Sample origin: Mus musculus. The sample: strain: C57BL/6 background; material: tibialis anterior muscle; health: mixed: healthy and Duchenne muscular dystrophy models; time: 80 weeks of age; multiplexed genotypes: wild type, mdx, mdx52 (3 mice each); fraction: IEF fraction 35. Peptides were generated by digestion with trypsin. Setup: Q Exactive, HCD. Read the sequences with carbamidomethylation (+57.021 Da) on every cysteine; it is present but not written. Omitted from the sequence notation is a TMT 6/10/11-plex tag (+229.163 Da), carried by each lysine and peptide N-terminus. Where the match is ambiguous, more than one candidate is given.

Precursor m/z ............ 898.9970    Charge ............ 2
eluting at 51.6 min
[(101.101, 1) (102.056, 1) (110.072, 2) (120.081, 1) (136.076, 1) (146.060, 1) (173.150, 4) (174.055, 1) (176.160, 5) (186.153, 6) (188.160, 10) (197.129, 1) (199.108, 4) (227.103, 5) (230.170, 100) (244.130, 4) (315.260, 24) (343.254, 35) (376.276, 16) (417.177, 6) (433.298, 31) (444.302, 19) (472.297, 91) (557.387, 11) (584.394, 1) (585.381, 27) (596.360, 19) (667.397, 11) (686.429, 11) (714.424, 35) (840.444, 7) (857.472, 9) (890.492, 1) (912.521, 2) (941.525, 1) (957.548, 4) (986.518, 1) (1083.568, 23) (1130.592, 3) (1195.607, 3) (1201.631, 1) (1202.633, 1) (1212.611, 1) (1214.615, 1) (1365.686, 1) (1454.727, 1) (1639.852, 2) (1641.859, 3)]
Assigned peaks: 376.276: y1 +K, 433.298: y2 +G, 596.360: y3 +Y, 667.397: y4 +A, 857.472: y5 +W(kyn), 986.518: y6 +E, 1083.568: y7 +P, 1212.611: y8 +E, 1454.727: y10 +EI, 343.254: b1 +L, 472.297: b2 +E, 585.381: b3 +I, 714.424: b4 +E, 1130.592: b7 +PEW(kyn), 1201.631: b8 +A, 840.444: y5-NH3, 315.260: a1, 444.302: a2, 557.387: a3, 686.429: a4, 199.108: internal EP-CO, 227.103: internal EP, 417.177: internal PEW(kyn), 102.056: immonium E, 136.076: immonium Y, 230.170: whole tag, 1202.633: b8 isotope
ID: LEIEPEW(kyn)AYGK, very likely
Mods: oxidation to kynurenine on W7
Mass error: +1.8 ppm
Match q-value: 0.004
Organism: Mus musculus
Precursor neutral mass: 1795.979 Da
Stretches of unproven order: none